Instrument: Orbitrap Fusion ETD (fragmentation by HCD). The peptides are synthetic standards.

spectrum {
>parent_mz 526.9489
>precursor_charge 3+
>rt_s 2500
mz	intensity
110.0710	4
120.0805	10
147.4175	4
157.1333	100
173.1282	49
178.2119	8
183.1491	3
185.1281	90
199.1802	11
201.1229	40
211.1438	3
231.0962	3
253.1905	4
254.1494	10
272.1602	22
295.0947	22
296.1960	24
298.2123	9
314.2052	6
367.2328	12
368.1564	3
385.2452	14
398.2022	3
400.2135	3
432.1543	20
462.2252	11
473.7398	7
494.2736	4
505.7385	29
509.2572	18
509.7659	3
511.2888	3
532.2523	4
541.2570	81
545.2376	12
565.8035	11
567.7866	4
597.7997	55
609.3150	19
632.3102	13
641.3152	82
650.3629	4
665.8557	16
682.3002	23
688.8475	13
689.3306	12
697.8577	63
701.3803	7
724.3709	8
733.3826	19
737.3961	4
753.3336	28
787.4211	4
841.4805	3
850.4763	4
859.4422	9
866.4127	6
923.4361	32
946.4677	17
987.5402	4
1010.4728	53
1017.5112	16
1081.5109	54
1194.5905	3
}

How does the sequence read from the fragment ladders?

Precursor (3+) at m/z 526.9489: neutral mass 1577.825 Da.

y ions, from the C-terminus, starting at water plus a proton (19.018):
y2 295.0947: +276.0769 = a gap consistent with E + M(+15.99)
y3 432.1543: +137.0596 = H
y4 545.2376: +113.0833 = L/I
y5 682.3002: +137.0626 = H
y6 753.3336: +71.0334 = A
y7 866.4127: +113.0791 = L/I
y8 923.4361: +57.0234 = G
y9 1010.4728: +87.0367 = S
y10 1081.5109: +71.0381 = A
y11 1194.5905: +113.0796 = L/I
MH+ - last y ion: 384.24 = a gap, not read here

Reading the b ions from the N-terminus, with a proton (1.007) as the start:
b2 185.1281: +184.1208 = a gap consistent with A + L/I
b3 298.2123: +113.0842 = L/I
b4 385.2452: +87.0329 = S

From these steps alone: (184.1208 Da)LSLASGLAHLH(276.0769 Da). Read L as L or I.

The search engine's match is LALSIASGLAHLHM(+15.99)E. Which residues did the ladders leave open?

- LA: calculated 184.121, observed 184.1208
- M(+15.99)E: calculated 276.078, observed 276.0769
Its calculated mass is 1577.824 Da, and the precursor gives 1577.825.

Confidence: 99%
Ions assigned: imm H (110.0710), a2 (157.1333), internal LS-CO (173.1282), b2 (185.1281), internal LS (201.1229), y2-CH4SO (231.0962), internal ALS-H2O (254.1494), internal ALS (272.1602), y2 (295.0947), internal LSI-H2O (296.1960), b3 (298.2123), internal LSI (314.2052), b4-H2O (367.2328), y3-CH4SO (368.1564), b4 (385.2452), y3 (432.1543), y8 2+ (462.2252), y9-CH4SO 2+ (473.7398), y9 2+ (505.7385), y10-CH4SO 2+ (509.2572), y10-CH4SO 2+ M+1 (509.7659), y10-H2O 2+ (532.2523), y10 2+ (541.2570), y4 (545.2376), y11-CH4SO 2+ (565.8035), y11 2+ (597.7997), y12-CH4SO 2+ (609.3150), y12-H2O 2+ (632.3102), y12 2+ (641.3152), y13-CH4SO 2+ (665.8557), y5 (682.3002), y13-H2O 2+ (688.8475), y6-CH4SO (689.3306), y13 2+ (697.8577), y14-CH4SO 2+ (701.3803), y14-H2O 2+ (724.3709), y14 2+ (733.3826), y6 (753.3336), y8-CH4SO (859.4422), y7 (866.4127), y8 (923.4361), y9-CH4SO (946.4677), y9 (1010.4728), y10-CH4SO (1017.5112), y10 (1081.5109), y11 (1194.5905)